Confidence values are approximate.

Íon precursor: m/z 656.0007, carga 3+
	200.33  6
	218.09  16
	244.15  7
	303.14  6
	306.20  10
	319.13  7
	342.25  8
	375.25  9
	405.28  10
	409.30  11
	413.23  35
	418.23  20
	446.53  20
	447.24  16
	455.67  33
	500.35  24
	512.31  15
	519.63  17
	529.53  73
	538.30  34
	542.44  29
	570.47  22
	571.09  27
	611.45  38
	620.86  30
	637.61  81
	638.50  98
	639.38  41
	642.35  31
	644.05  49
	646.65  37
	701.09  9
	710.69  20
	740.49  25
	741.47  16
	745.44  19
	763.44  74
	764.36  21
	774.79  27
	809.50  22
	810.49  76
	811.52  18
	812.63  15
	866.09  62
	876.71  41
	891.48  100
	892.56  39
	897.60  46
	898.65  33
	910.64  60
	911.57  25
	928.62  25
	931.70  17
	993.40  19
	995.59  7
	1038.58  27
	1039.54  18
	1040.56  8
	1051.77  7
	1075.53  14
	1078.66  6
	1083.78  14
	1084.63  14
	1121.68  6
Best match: [Carbamidomethyl]-RLNAVESTFQDTESIAK [80%] / none of these [20%]
Neutral mass: 1964.980 Da
Labelled peaks: [(200.33, "y2-H2O"), (218.09, "y2"), (306.20, "b5^2"), (413.23, "a3"), (418.23, "y4"), (446.53, "y8^2"), (512.31, "b4"), (519.63, "y9^2"), (538.30, "b9^2"), (570.47, "y10^2"), (611.45, "b5"), (710.69, "b12^2"), (740.49, "b6"), (741.47, "b6 isotope"), (745.44, "y7-H2O"), (763.44, "y7"), (764.36, "y7 isotope"), (774.79, "b13^2"), (809.50, "b7-H2O or b14-H2O^2"), (866.09, "b15-H2O^2"), (891.48, "y8"), (892.56, "y8 isotope"), (910.64, "b16^2"), (928.62, "b8"), (1038.58, "y9"), (1039.54, "y9 isotope"), (1075.53, "b9"), (1121.68, "y10-H2O")]

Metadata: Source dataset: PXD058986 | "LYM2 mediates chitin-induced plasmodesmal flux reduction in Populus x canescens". Source species: Populus tremula x Populus alba. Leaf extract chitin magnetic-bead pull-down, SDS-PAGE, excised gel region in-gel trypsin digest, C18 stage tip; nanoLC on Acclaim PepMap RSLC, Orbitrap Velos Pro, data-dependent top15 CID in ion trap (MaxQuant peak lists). Sample details: strain: INRA 717-1B4; material: leaf; extract: chitin bead affinity pull-down, SDS-PAGE gel slice in-gel tryptic digest. The peptides result from digestion with trypsin. Data were collected on LTQ Orbitrap Velos. Low-resolution MS/MS; allow 0.5 m/z on fragment masses.